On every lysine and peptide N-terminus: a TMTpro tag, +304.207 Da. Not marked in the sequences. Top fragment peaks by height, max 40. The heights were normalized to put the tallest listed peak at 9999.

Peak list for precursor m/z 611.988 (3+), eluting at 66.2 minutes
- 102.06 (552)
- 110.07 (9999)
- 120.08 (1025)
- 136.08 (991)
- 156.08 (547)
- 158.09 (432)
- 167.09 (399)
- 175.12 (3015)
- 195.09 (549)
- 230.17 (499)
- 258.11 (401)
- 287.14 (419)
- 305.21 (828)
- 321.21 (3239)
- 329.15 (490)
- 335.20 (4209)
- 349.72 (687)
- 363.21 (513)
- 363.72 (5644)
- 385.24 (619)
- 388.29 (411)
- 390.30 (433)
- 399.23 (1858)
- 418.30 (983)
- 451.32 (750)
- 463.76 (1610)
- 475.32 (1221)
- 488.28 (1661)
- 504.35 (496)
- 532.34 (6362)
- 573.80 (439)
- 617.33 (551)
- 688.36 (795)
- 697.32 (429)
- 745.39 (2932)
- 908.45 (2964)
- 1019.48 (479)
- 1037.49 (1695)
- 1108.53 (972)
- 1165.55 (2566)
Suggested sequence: IGGHGAEYGAEALER, almost certain, 99%
Modifications: only the fixed ones
Elemental formula: C73[13C]7H125N21[15N]2O26
Theoretical neutral mass: 1832.9342 Da
Share of listed intensity explained: 87%
Cleavages seen: 12 of 14
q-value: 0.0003
Measured neutral mass: 1832.942 Da
Residues the ladder does not order: A12-E14
Marked peaks: {"y(1)": 175.12, "y(4)": 488.28, "y(5)": 617.33, "y(6)": 688.36, "y(7)": 745.39, "y(8)": 908.45, "y(9)": 1037.49, "y(10)": 1108.53, "y(11)": 1165.55, "b(1)": 418.30, "b(2)": 475.32, "b(3)": 532.34, "b(4)^2": 335.20, "b(5)^2": 363.72, "b(6)^2": 399.23, "b(7)^2": 463.76, "b(9)^2": 573.80, "y(1)-17": 158.09, "y(2)-17": 287.14, "y(9)-18": 1019.48, "a(1)": 390.30, "a(3)": 504.35, "internal GH-28": 167.09, "internal GH": 195.09, "internal GAE": 258.11, "internal GAEA": 329.15, "imm(E)": 102.06, "imm(H)": 110.07, "imm(Y)": 136.08, "tag ion": 305.21}

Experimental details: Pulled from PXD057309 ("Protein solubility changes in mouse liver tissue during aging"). In terms of species, the sample is from Mus musculus. Liver fractions run on short gels, in-gel trypsin digestion, TMT 18-plex labelling, pooled, basic pH reverse-phase offline fractionation, nano C18 acidic LC-MS/MS (90 min) in data-dependent HCD mode. Experimental condition: run type: fraction series; material: liver; fraction: 22. Proteolysis was carried out with trypsin. Instrument: Orbitrap Exploris 480; fragmentation: HCD.